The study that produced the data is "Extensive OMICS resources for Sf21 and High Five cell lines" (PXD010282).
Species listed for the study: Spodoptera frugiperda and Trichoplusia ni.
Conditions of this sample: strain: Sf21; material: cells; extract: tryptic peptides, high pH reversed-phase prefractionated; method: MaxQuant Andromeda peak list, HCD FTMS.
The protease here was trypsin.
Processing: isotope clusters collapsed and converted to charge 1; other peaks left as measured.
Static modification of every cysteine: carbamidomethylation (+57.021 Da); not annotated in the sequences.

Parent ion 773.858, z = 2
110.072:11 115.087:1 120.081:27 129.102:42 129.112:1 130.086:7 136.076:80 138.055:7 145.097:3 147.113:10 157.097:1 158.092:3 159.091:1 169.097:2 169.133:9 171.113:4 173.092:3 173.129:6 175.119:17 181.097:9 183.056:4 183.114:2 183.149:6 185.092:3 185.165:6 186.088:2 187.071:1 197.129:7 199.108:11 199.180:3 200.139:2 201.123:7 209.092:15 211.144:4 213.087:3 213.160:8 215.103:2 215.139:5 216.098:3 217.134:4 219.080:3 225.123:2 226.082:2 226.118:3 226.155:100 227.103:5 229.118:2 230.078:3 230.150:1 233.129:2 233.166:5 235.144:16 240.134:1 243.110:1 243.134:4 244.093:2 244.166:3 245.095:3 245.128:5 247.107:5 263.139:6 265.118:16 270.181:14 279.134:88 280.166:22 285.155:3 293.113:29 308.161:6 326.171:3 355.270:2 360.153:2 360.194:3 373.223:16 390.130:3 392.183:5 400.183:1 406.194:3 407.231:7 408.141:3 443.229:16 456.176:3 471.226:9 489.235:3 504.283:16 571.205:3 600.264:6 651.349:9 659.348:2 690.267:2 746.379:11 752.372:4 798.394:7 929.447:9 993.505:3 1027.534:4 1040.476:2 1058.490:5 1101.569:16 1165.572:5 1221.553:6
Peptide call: EPVYEYDFPKPY
Match confidence: 0.99
Mods: none
Calculated mass: 1545.7028 Da
Precursor neutral mass: 1545.701 Da
Specificity: one end was not made by the enzyme
Peak assignments: 279.13: y2, 407.23: y3, 504.28: y4, 651.35: y5, 929.45: y7, 1058.49: y8, 1221.55: y9, 227.10: b2, 326.17: b3, 489.24: b4, 1040.48: y8-H2O, 209.09: b2-H2O, 308.16: b3-H2O, 471.23: b4-H2O, 600.26: b5-H2O, 199.11: a2, 360.19: int(PVY), 373.22: int(FPK), 390.13: int(EYD-H2O), 392.18: int(VYE), 408.14: int(EYD), 456.18: int(YEY), 571.21: int(YEYD), 120.08: F immonium, 136.08: Y immonium